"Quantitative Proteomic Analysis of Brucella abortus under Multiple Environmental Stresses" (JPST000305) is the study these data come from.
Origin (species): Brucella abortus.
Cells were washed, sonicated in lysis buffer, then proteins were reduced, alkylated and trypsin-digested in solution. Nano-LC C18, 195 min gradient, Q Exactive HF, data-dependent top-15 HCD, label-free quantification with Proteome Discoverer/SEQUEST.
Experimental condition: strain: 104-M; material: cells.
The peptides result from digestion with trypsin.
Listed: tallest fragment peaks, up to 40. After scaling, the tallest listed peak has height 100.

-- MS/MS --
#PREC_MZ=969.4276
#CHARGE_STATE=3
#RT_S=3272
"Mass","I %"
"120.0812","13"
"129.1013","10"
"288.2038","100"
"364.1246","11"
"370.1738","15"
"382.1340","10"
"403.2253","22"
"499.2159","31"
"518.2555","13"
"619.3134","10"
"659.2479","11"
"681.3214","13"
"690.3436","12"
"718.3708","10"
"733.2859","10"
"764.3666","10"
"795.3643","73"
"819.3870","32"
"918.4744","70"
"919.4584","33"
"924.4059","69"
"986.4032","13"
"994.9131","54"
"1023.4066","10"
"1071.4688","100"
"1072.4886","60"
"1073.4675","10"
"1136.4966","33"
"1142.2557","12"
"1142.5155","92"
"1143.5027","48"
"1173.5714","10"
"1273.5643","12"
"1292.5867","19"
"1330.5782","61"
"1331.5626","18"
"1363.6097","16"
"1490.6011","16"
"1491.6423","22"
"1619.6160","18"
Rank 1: FKDEVAEVPSGQEC[Carbamidomethyl]GMAFENYDDIR 0.99
Modified residues: carbamidomethylation on C14; Formula: C124H184N32O45S2; Theoretical neutral mass: 2905.2535 Da; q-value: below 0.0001; Protein: Translation initiation factor IF-2 (infB, Q57AA0); Location: 918-942; Observed mass: 2905.261 Da
Ion assignments:
120.0812 → F immonium
288.2038 → y2+
370.1738 → int(PSGQ)
403.2253 → y3+
499.2159 → int(PSGQE)
518.2555 → y4+
619.3134 → b5+
659.2479 → int(PSGQEC[Carbamidomethyl])
681.3214 → y5+
690.3436 → b6+
795.3643 → y6+
819.3870 → b7+
918.4744 → b8+
924.4059 → y7+
986.4032 → y17-NH3++
994.9131 → y17++
1071.4688 → y8+
1142.5155 → y9+
1273.5643 → y10+
1330.5782 → y11+
1490.6011 → y12+
1619.6160 → y13+